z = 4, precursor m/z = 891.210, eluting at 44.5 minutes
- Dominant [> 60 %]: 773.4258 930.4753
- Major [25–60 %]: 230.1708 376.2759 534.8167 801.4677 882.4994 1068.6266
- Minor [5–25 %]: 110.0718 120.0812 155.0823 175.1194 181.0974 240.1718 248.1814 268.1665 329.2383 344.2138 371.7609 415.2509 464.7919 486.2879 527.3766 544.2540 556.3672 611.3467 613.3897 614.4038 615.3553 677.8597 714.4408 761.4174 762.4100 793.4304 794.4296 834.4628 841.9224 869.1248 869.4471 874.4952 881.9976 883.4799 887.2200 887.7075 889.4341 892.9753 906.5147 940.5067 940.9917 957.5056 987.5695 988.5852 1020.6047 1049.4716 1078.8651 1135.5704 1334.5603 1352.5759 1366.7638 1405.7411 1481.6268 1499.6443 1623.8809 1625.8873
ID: [TMT6plex]-VVETDPSPYC[Carbamidomethyl]IVAPDTVIHC[Carbamidomethyl]EGEPIK[TMT6plex]R, carrying a sodium ion in place of a proton (+21.982 Da) at an undetermined site (confidence 0.40)
Precursor neutral mass: 3560.811 Da
Annotation: y1 (175.1194); y4^2 (371.7609); y6^2 (464.7919); y9^2 (677.8597); y12^2 (834.4628); y20^3 (869.1248); y22^3 (930.4753); b1 (329.2383); b5 (773.4258); b7 (957.5056); VAP internal (268.1665); H immonium (110.0718); tag ion (230.1708)

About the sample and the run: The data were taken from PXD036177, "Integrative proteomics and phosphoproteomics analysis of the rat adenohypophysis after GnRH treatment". In terms of species, the sample is from Rattus norvegicus. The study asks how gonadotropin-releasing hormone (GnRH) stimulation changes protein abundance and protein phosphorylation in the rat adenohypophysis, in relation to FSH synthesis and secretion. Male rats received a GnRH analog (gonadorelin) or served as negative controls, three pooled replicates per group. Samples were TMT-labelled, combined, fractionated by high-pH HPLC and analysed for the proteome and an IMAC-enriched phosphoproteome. Experimental condition: material: adenohypophysis; multiplexed conditions: negative control and GnRH (gonadorelin) treated. The sample was digested using trypsin. Precursors were fragmented using HCD; instrument: Q Exactive HF.